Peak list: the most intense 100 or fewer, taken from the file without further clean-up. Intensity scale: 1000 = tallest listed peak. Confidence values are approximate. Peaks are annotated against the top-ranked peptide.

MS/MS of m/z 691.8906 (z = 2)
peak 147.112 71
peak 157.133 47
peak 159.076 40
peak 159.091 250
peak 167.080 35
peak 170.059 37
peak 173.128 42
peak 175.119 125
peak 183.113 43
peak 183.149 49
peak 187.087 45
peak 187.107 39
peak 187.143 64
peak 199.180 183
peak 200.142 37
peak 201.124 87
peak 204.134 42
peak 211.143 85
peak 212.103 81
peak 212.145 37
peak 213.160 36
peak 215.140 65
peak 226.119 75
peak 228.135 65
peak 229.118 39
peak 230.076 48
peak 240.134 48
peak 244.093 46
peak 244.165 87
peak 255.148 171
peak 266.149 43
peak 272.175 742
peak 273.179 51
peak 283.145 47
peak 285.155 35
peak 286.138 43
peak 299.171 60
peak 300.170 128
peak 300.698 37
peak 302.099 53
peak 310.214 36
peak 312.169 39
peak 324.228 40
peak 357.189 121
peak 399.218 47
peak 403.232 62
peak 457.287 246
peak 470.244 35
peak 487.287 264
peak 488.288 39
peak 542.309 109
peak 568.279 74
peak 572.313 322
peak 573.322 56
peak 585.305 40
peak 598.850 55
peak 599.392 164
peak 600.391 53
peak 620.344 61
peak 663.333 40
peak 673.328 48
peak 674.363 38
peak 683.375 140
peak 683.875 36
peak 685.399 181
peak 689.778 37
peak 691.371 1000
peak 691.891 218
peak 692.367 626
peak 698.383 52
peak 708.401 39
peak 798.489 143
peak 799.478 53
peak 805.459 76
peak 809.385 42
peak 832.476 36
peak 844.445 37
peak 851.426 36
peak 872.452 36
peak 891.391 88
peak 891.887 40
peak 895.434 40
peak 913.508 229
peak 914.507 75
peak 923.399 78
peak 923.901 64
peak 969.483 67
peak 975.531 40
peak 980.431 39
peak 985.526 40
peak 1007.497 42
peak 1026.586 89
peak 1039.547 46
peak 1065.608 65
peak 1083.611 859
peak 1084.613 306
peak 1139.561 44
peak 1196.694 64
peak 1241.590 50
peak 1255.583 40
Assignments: 175.12 = y1 +R, 272.18 = y2 +P, 457.29 = y4 +GK, 572.31 = y5 +N[+0.9840], 685.40 = y6 +I, 798.49 = y7 +L, 913.51 = y8 +D, 1026.59 = y9 +L, 1083.61 = y10 +G, 542.31 = y10^2, 1196.69 = y11 +I, 598.85 = y11^2, 300.17 = b2 +WI, 357.19 = b3 +G, 585.31 = b5 +LD, 698.38 = b6 +L, 255.15 = y2-NH3, 1065.61 = y10-H2O, 683.38 = precursor-NH3^2, 691.89 = precursor^2, 201.12 = LD-CO internal, 229.12 = LD internal, 286.14 = GLD internal, 159.09 = immonium W, 273.18 = y2+i, 683.88 = precursor-NH3^2+i, 914.51 = y8+i, 1084.61 = y10+i
Assignment: WIGLDLIN[+0.9840]GKPR (firm, 99%)
Elemental formula: C64H103N17O17 | Precursor error: -3.7 ppm | Share of listed intensity explained: 47% | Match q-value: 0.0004 | Source protein: T-complex protein 1 subunit alpha (TCP1, P18279) | Organism: Cricetulus griseus | Neutral mass: 1381.767 Da | Order not shown by the fragments: G9-K10

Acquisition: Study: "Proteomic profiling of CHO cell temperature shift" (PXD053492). The biological material was derived from Cricetulus griseus. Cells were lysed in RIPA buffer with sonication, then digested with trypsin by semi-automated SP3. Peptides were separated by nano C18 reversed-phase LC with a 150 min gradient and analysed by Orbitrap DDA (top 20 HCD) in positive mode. Protease for the digest: trypsin. Spectra from Orbitrap Eclipse, fragmentation method HCD.